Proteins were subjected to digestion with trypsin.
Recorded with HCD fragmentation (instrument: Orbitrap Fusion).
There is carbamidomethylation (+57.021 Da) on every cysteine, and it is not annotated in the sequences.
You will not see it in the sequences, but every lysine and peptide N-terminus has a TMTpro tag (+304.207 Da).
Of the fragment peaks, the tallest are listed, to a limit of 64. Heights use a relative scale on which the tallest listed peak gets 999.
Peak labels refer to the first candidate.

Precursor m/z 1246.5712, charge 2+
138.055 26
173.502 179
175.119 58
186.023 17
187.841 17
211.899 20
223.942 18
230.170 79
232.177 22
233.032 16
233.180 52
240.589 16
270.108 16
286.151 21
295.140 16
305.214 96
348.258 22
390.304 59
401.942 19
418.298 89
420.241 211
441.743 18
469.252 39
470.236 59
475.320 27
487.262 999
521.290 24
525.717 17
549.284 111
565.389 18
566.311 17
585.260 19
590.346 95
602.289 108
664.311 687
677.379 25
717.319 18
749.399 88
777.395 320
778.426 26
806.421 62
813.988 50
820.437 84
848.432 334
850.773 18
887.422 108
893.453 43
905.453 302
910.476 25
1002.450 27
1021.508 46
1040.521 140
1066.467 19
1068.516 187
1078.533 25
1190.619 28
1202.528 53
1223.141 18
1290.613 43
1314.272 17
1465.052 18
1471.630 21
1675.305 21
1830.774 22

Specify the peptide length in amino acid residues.
Its length is 21 residues.

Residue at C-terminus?
R = arginine.

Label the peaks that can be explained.
  175.12 y1
  270.11 int GPD
  286.15 y2-NH3
  305.21 cleaved tag
  390.30 a1
  418.30 b1
  469.25 y4-H2O
  470.24 y4-NH3
  475.32 b2
  487.26 y4
  585.26 y5-NH3
  590.35 b3
  602.29 y5
  677.38 b4
  717.32 y6
  778.43 a5
  806.42 b5
  887.42 y8
  893.45 b6
  1002.45 y9
  1021.51 b7
  1078.53 b8
  1202.53 y11
  1290.61 b10
  1471.63 y14

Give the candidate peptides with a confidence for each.
LGDSESQGPDAEDLGDDPSQR [0.99]

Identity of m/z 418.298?
The ion at m/z 418.298 is b1, corresponding to the first residue (L), charge 1+.